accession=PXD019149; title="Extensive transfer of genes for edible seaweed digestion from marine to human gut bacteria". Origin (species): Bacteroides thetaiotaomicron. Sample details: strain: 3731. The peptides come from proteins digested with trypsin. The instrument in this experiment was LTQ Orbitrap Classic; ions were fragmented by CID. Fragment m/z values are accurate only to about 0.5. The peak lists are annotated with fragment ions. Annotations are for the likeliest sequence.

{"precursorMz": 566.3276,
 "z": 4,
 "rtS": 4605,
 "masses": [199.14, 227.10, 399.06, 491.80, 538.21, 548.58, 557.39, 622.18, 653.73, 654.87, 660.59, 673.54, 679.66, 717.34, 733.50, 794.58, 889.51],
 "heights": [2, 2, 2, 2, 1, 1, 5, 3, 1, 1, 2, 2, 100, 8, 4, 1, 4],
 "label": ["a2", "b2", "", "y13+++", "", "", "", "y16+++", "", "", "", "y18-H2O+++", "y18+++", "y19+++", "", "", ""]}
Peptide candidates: {"LLGDYLDIIHTIVPKPIEGR": "90%"}
PTMs: none
Elemental formula: C105H172N26O29
Calculated mass: 2261.2784 Da
Share of listed intensity explained: 85%
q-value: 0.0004
Observed mass: 2261.281 Da
Order taken from the database: G3-D4, Y5-D7, I8-R20